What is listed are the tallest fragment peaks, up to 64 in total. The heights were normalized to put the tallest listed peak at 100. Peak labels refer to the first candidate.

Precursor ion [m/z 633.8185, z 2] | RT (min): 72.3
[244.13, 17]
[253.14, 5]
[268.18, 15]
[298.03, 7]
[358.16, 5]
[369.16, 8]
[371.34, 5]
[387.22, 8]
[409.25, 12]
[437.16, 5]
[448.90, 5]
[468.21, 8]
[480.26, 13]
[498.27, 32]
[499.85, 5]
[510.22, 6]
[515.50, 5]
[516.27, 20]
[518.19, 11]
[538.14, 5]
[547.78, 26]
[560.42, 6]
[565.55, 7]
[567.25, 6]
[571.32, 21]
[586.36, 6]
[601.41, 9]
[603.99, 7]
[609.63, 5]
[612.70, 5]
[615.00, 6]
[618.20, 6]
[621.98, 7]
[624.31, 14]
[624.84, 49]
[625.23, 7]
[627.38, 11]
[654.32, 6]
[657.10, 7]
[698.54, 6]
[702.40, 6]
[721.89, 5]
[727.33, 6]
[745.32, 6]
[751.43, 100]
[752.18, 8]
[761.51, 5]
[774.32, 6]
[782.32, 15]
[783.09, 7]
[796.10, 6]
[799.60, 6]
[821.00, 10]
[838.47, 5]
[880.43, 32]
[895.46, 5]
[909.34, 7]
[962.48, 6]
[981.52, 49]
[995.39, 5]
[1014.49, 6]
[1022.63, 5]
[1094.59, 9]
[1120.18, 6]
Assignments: 468.21 y4 | 654.32 y5 | 751.43 y6 | 880.43 y7 | 981.52 y8 | 1094.59 y9 | 547.78 y9++ | 387.22 b4 | 516.27 b5 | 962.48 b8 | 268.18 b3-H2O | 369.16 b4-H2O | 498.27 b5-H2O | 624.84 parent-H2O++
Assignment: ATLTEPWYGTK (99%)
Modified residues: none | Elemental formula: C59H87N13O18 | Calculated mass: 1265.6292 Da | Share of listed intensity explained: 50% | Bond coverage: 7 of 10 | Protein's organism: Prymnesium parvum

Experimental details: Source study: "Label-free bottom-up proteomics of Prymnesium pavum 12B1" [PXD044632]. Origin (species): Prymnesium parvum. Conditions of this sample: strain: 12B1; material: lyophilized cell pellet; extract: tryptic peptides (urea/SDS lysate). The peptides come from proteins digested with trypsin. Precursors were fragmented using CID; instrument: Orbitrap Fusion. MS2 resolution: low (0.5 m/z tolerance).